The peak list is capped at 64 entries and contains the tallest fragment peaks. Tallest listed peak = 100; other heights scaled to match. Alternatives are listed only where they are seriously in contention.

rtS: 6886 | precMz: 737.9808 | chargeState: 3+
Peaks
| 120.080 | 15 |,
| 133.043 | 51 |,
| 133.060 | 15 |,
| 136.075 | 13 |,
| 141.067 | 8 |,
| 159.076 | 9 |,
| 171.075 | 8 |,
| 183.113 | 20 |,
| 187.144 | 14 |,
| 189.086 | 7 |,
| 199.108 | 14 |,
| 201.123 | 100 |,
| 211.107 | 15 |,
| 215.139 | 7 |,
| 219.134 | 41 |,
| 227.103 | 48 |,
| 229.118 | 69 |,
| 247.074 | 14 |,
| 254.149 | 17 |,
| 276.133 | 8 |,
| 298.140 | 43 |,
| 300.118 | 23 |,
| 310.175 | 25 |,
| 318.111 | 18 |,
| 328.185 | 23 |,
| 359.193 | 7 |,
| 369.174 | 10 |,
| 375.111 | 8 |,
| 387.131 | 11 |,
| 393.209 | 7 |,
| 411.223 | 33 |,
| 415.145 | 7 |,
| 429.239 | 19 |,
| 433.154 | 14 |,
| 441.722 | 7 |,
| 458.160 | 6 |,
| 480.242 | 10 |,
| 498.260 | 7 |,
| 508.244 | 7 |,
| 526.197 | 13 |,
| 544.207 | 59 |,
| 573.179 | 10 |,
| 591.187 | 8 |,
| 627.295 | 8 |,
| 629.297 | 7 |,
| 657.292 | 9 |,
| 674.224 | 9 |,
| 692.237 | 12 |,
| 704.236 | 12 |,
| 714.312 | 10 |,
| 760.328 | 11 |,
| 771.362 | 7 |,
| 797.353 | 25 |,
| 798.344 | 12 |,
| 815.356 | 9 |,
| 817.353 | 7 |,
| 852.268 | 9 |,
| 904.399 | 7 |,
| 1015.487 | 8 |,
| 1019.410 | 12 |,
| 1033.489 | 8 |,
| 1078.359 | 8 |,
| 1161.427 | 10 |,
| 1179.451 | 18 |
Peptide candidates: {"EVVTSEDGSDC[Carbamidomethyl]PEAMDLGTLS": "90%"}
Modified residues: carbamidomethylation on C11 | Mass error: +0.5 ppm | Explained intensity: 58% | Organism: Homo sapiens | Measured neutral mass: 2210.921 Da
Labelled peaks: 133.043: immonium C(cam), 201.123: a_2, 211.107: b_2-H2O, 219.134: y_2, 229.118: b_2, 298.140: internal PEA, 310.175: b_3-H2O, 318.111: internal AMD, 328.185: b_3, 359.193: y_4-H2O, 387.131: internal C[Carbamidomethyl]PE, 411.223: b_4-H2O, 429.239: b_4, 433.154: internal TSED, 498.260: b_5-H2O, 544.207: internal PEAMD, 627.295: b_6-H2O, 657.292: internal PEAMDL, 760.328: b_7, 817.353: b_8, 904.399: b_9, 1015.487: y_10-H2O, 1019.410: b_10, 1033.489: y_10, 1161.427: b_11-H2O, 1179.451: b_11

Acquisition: Species: Homo sapiens. Sample details: material: L-PRF conditioned medium; extract: conditioned medium, 3 kDa ultrafiltration. Enzymatic digestion was performed using trypsin. Tandem mass spectra were obtained on LTQ Orbitrap Elite by means of HCD fragmentation.